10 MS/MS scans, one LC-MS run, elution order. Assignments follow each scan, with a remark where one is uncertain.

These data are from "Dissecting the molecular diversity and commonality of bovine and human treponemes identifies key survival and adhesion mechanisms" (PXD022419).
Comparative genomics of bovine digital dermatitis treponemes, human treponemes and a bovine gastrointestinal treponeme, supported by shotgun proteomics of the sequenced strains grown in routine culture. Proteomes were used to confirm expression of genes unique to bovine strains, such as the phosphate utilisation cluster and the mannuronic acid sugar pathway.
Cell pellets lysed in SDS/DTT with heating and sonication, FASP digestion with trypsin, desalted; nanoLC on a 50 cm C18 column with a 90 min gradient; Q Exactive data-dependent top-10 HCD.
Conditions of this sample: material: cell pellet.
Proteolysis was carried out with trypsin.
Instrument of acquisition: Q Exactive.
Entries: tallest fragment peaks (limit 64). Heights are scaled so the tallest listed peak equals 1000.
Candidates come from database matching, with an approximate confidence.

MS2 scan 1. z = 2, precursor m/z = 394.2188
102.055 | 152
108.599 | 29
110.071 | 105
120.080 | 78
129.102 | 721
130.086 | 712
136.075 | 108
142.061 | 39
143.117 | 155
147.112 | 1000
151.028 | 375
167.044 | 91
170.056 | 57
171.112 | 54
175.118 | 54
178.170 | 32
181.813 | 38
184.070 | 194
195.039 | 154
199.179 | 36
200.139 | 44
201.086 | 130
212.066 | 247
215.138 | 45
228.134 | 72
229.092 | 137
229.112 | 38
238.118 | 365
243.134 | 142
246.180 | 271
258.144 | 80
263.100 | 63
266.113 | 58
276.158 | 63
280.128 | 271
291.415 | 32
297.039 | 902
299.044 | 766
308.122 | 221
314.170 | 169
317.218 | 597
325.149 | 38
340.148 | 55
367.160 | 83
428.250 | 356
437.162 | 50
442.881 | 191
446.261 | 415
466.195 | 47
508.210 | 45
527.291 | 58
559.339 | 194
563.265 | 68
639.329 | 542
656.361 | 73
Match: NNLEAVK
Certainty: probable
Calculated monoisotopic mass: 786.4236 Da
Error: -0.7 ppm
Share of listed intensity explained: 46%
Cleavages seen: 5 of 6
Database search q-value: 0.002
Protein match: Serine--tRNA ligase (serS, A0AA87TG11)
Precursor neutral mass: 786.423 Da
Assignments:
102.055	imm E
129.102	y1-H2O
130.086	y1-NH3
147.112	y1
212.066	b2-NH3
229.092	b2
246.180	y2
314.170	internal LEA
317.218	y3
325.149	b3-NH3
428.250	y4-H2O
446.261	y4
559.339	y5
656.361	y6-NH3

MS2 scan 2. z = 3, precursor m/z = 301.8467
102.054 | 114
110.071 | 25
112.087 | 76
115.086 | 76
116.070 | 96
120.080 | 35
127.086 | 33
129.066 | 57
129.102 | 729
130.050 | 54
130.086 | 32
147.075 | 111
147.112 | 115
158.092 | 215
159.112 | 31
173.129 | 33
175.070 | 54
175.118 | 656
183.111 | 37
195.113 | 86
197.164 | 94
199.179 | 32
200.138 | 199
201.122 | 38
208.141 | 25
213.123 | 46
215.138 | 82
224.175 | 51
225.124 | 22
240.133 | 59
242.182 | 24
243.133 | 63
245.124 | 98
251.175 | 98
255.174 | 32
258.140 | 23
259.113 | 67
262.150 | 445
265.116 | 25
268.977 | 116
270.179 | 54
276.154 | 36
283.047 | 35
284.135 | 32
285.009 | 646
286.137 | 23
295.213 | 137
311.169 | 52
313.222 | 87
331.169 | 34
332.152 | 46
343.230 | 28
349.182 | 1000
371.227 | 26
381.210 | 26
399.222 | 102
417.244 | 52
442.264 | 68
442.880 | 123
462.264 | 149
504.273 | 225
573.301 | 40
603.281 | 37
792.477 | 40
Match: AKIELSSR
Certainty: confident
Calculated monoisotopic mass: 902.5185 Da
Error: -0.3 ppm
Share of listed intensity explained: 52%
Cleavages seen: 6 of 7
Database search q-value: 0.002
Protein match: Chaperone protein DnaK (dnaK, A0AA87TFF2)
Precursor neutral mass: 902.518 Da
Assignments:
102.054	imm E
112.087	imm R-NH3
147.075	internal SS-CO
158.092	y1-NH3
173.129	internal LS-CO
175.070	internal SS
175.118	y1
183.111	b2-NH3
200.138	b2
201.122	internal LS
213.123	b4-NH3++
215.138	internal IE-CO
225.124	internal IE-H2O
243.133	internal IE
245.124	y2-NH3
262.150	y2
295.213	b3-H2O
313.222	b3
331.169	y3-H2O
332.152	y3-NH3
349.182	y3
371.227	internal KIE
442.264	b4
462.264	y4
573.301	y5-H2O

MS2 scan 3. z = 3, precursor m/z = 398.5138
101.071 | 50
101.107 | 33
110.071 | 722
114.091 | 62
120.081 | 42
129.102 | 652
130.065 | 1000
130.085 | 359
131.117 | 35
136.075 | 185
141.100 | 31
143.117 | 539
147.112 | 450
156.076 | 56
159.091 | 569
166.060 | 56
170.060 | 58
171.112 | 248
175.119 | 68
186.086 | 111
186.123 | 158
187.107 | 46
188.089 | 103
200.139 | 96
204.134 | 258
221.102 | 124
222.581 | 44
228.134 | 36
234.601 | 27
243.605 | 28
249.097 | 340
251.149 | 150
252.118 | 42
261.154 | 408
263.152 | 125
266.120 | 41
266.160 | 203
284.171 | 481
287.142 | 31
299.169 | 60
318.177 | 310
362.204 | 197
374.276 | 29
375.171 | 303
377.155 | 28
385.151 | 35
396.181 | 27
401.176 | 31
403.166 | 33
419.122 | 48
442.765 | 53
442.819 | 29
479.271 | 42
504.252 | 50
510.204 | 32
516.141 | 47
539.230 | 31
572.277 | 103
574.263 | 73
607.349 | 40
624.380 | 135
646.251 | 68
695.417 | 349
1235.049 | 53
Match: unknown
Precursor neutral mass: 1192.520 Da

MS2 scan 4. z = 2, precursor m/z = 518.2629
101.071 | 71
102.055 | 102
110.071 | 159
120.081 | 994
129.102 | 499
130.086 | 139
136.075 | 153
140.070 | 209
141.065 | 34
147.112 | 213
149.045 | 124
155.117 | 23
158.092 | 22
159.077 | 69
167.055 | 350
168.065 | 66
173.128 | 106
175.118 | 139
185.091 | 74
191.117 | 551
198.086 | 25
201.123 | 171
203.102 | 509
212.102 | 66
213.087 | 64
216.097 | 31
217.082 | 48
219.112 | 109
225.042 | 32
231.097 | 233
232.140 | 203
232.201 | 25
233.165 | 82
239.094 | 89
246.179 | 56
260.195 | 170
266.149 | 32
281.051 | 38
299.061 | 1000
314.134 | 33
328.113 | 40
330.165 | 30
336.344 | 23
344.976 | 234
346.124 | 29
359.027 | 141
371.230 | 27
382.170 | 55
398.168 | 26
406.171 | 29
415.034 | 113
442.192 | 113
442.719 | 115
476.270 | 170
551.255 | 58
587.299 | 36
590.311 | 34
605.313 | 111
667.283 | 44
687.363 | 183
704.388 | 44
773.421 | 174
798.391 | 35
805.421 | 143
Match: TETVESELK
Certainty: confident
Calculated monoisotopic mass: 1034.5132 Da
Error: -1.9 ppm
Share of listed intensity explained: 28%
Cleavages seen: 6 of 8
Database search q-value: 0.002
Protein match: Flagellar motor switch protein FliG (HMPREF9195_02249, A0AA87TE21)
Precursor neutral mass: 1034.511 Da
Assignments:
102.055	imm E
129.102	y1-H2O
130.086	y1-NH3
147.112	y1
203.102	a2
213.087	b2-H2O
231.097	b2
260.195	y2
314.134	b3-H2O
328.113	internal ESE-H2O
330.165	internal ETV
346.124	internal ESE
371.230	y3-H2O
476.270	y4
587.299	y5-H2O
605.313	y5
704.388	y6
805.421	y7

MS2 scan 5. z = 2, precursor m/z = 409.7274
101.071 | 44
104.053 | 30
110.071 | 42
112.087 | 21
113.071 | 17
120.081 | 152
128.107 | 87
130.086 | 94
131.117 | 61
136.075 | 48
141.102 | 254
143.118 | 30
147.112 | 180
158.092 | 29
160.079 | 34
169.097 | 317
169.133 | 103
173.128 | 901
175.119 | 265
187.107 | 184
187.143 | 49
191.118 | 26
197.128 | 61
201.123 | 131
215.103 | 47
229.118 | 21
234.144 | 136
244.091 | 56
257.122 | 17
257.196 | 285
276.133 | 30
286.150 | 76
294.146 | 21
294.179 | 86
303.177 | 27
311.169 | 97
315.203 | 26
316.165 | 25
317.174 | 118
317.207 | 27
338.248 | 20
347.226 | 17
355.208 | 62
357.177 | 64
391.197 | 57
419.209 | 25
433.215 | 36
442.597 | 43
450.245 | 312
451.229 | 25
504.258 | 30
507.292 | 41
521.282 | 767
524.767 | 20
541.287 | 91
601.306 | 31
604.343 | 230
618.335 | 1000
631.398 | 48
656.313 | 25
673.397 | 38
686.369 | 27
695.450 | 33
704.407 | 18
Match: SIPAFQR
Certainty: probable
Calculated monoisotopic mass: 817.4446 Da
Error: -5.4 ppm
Share of listed intensity explained: 61%
Cleavages seen: 5 of 6
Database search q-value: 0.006
Protein match: Peptidase M16C associated domain-containing protein (HMPREF9195_02076, A0AA87TE74)
Precursor neutral mass: 817.440 Da
Assignments:
101.071	imm Q
112.087	imm R-NH3
120.081	imm F
141.102	internal PA-CO
158.092	y1-NH3
169.097	internal PA
173.128	a2
175.119	y1
201.123	b2
276.133	internal FQ
286.150	y2-NH3
303.177	y2
316.165	internal PAF
433.215	y3-NH3
450.245	y3
504.258	y4-NH3
521.282	y4
601.306	y5-NH3
618.335	y5

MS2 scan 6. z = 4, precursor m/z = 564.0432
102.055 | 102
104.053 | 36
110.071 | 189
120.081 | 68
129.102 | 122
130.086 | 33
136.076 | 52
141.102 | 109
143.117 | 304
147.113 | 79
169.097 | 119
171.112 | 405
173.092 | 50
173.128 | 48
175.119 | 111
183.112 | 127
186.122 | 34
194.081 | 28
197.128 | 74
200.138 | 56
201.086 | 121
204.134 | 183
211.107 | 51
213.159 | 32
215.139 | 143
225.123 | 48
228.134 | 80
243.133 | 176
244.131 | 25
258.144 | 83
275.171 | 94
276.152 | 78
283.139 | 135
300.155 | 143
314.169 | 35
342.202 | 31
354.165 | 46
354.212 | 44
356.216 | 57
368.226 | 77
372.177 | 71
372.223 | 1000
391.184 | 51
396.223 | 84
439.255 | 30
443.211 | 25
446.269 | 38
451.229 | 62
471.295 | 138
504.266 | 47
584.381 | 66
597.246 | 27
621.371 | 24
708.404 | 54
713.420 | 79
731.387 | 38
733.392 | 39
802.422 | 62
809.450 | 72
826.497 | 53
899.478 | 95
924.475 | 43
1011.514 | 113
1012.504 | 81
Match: no peptide assigned
Precursor neutral mass: 2252.144 Da
A peptide near this m/z would explain some peaks: VAELEIVPAGK (2+, m/z 563.33): y1 147.113, b2 171.112, y2 204.134, y3 275.171, b3 300.155, y4 372.223, y5 471.295, y6 584.381, y7 713.420

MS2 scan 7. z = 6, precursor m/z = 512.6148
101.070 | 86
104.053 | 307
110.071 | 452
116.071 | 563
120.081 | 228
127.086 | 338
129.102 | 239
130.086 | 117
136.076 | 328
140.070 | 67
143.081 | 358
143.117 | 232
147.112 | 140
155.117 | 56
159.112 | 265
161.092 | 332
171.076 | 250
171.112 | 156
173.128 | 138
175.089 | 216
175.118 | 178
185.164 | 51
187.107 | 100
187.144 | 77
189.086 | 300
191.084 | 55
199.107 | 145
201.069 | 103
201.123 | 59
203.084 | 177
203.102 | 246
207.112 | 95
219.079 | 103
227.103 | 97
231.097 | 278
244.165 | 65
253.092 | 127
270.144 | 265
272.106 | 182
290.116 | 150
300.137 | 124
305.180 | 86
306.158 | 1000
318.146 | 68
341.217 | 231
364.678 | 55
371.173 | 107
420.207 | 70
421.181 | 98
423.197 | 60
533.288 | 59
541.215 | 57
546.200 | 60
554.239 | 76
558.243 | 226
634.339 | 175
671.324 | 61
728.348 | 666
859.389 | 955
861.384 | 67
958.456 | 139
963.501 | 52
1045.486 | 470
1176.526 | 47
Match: unknown
Precursor neutral mass: 3069.645 Da
A peptide near this m/z would explain some peaks: STVAMSVMGLHDMR (3+, m/z 512.24): y1 175.118, b2 189.086, y2 306.158, y4 558.243, y6 728.348, y7 859.389, y8 958.456, y9 1045.486, y10 1176.526

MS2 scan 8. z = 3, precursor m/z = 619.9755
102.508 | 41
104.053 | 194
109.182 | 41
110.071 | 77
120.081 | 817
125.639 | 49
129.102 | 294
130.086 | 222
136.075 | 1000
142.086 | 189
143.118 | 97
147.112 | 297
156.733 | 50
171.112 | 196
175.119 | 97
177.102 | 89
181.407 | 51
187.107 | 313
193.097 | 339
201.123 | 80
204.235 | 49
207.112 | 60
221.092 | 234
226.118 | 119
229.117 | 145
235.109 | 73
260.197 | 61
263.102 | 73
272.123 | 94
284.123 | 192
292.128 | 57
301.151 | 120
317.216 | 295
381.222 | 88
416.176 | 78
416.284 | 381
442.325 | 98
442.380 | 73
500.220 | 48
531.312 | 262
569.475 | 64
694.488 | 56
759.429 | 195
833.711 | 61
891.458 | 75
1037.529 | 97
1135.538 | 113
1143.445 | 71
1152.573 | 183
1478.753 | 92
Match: unassigned
Precursor neutral mass: 1856.905 Da

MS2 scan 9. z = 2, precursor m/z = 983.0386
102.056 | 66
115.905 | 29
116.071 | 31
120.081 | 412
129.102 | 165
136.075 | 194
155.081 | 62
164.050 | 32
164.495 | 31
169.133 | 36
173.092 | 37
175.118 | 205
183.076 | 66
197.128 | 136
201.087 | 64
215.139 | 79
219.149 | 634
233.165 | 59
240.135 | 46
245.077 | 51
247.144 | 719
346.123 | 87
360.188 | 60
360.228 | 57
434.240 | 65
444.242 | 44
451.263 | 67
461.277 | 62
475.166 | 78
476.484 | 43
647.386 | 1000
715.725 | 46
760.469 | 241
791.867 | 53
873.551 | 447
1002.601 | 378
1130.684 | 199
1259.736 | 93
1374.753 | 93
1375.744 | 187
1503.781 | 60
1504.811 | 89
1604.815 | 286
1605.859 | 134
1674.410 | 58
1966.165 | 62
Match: not identified
Precursor neutral mass: 1964.063 Da
A peptide near this m/z would explain some peaks: VFITEDEKELLPVYLR (2+, m/z 982.54): y1 175.118, b2 247.144, b3 360.228, y3 451.263, b4 461.277, y5 647.386, y6 760.469, y7 873.551, y8 1002.601, y10 1259.736

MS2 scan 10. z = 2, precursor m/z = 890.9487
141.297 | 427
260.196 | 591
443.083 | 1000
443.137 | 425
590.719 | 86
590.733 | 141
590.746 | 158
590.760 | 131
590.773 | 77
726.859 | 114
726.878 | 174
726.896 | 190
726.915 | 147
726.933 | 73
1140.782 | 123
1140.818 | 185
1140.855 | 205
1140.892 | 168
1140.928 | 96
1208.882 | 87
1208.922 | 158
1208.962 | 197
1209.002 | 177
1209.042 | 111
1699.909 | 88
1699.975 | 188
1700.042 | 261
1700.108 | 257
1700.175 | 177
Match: unknown
Precursor neutral mass: 1779.883 Da